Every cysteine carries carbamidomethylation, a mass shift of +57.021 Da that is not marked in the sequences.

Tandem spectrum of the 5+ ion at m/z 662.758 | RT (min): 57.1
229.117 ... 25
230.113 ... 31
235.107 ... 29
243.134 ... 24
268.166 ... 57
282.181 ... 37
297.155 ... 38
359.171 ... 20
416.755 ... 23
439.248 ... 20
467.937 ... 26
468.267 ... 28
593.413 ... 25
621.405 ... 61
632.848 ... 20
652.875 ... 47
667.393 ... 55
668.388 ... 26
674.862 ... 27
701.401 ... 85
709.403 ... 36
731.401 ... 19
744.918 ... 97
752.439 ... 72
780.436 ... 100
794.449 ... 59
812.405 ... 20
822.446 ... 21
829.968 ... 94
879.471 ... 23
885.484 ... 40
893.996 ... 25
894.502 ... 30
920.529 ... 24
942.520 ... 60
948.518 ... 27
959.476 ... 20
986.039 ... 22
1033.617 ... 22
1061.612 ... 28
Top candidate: GDRLPLGAPALMM[Oxidation]SPQAVSPGLVRPDLLHER (prob. 55%); GDRLPLGAPALM[Oxidation]MSPQAVSPGLVRPDLLHER (prob. 45%)
The doubt is over which residue is modified.
Precursor neutral mass: 3308.754 Da
Matched peaks for the leading candidate: 229.12 = int DL, 268.17 = int PLG, 282.18 = int PAL, 297.16 = int PQA, 439.25 = b9++, 467.94 = y12+++, 468.27 = y12+++ M+1, 652.88 = y11++, 667.39 = y5, 701.40 = y12++, 709.40 = b7, 744.92 = y13++, 752.44 = a8, 780.44 = b8, 794.45 = y14++, 829.97 = y15++, 879.47 = y7, 885.48 = y16-NH3++, 894.00 = y16++, 894.50 = y16++ M+1, 920.53 = a10, 942.52 = y17++, 948.52 = b10, 986.04 = y18++, 1033.62 = a11, 1061.61 = b11

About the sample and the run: Proteins were subjected to digestion with trypsin. Fragmentation mode: HCD.